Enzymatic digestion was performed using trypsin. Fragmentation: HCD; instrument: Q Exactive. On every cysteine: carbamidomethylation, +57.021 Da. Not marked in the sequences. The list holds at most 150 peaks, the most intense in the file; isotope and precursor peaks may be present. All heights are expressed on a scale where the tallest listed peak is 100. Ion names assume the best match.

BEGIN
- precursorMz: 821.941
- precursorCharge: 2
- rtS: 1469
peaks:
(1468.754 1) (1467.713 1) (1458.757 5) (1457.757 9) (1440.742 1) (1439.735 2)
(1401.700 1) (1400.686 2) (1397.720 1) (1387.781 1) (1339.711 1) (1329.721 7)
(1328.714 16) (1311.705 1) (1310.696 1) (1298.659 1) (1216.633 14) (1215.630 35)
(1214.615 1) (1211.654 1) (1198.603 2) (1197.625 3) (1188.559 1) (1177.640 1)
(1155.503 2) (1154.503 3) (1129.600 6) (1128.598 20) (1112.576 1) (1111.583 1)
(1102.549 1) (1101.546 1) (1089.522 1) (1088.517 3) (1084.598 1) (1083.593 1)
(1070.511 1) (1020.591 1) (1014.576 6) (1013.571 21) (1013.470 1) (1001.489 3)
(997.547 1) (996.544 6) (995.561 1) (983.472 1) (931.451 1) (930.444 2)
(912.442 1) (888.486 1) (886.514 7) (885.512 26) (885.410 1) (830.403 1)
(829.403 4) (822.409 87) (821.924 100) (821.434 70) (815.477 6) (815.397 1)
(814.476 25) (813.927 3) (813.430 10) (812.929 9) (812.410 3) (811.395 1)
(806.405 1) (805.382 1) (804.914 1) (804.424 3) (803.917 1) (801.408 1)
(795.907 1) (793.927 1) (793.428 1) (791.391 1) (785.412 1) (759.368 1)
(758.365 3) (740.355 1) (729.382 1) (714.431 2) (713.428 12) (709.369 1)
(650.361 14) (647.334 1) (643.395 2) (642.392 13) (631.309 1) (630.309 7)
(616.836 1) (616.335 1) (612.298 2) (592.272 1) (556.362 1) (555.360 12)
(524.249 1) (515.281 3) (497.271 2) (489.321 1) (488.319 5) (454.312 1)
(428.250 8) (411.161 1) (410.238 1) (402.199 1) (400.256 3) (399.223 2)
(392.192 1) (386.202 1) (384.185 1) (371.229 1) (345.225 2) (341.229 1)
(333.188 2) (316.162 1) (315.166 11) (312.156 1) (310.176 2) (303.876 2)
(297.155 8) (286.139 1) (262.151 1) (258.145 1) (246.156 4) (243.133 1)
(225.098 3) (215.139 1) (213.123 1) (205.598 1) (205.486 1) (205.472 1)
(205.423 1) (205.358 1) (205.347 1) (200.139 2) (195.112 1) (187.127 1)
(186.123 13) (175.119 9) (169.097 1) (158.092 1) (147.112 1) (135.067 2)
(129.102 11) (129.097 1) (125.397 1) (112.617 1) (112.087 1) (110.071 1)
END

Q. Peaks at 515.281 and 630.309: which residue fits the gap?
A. That is a gap of 115.028, so it matches aspartate (D) (residue mass 115.027).

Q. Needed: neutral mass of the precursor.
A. 1641.867 Da, calculated as (m/z − 1.00728) × 2.

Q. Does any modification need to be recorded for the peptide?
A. No, there is none to report.

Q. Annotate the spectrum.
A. 175.119: y_1 | 246.156: y_2 | 345.225: y_3 | 555.360: y_5 | 642.392: y_6 | 713.428: y_7 | 814.476: y_8 | 885.512: y_9 | 1013.571: y_10 | 1128.598: y_11 | 1215.630: y_12 | 1328.714: y_13 | 1457.757: y_14 | 729.382: y_14++ | 793.428: y_15++ | 186.123: b_2 | 315.166: b_3 | 428.250: b_4 | 515.281: b_5 | 630.309: b_6 | 758.365: b_7 | 829.403: b_8 | 930.444: b_9 | 1001.489: b_10 | 1088.517: b_11 | 1298.659: b_13 | 1397.720: b_14 | 1468.754: b_15 | 158.092: y_1-NH3 | 995.561: y_10-H2O | 996.544: y_10-NH3 | 1197.625: y_12-H2O | 1198.603: y_12-NH3 | 1310.696: y_13-H2O | 1439.735: y_14-H2O | 169.097: b_2-NH3 | 297.155: b_3-H2O | 410.238: b_4-H2O | 497.271: b_5-H2O | 612.298: b_6-H2O | 740.355: b_7-H2O | 811.395: b_8-H2O | 912.442: b_9-H2O | 983.472: b_10-H2O | 1070.511: b_11-H2O | 400.256: a_4 | 801.408: a_8 | 812.929: prec-H2O++ | 813.430: prec-NH3++ | 215.139: int EL-CO | 243.133: int EL | 258.145: int KE | 371.229: int KEL | 112.087: immonium R-NH3 | 187.127: b_2 13C | 556.362: y_5 13C | 631.309: b_6 13C | 643.395: y_6 13C | 714.431: y_7 13C | 759.368: b_7 13C | 793.927: y_15++ 13C | 813.927: prec-NH3++ 13C | 815.477: y_8 13C | 830.403: b_8 13C | 886.514: y_9 13C | 931.451: b_9 13C | 997.547: y_10-NH3 13C | 1014.576: y_10 13C | 1089.522: b_11 13C | 1129.600: y_11 13C | 1216.633: y_12 13C | 1311.705: y_13-H2O 13C | 1329.721: y_13 13C | 1440.742: y_14-H2O 13C | 1458.757: y_14 13C

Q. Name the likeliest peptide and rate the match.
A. GKELSDQATASPIVAR 0.99

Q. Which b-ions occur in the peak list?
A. b2, b3, b4, b5, b6, b7, b8, b9, b10, b11, b13, b14 and b15.

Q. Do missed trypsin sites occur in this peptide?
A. Number missed: 1, directly after K2.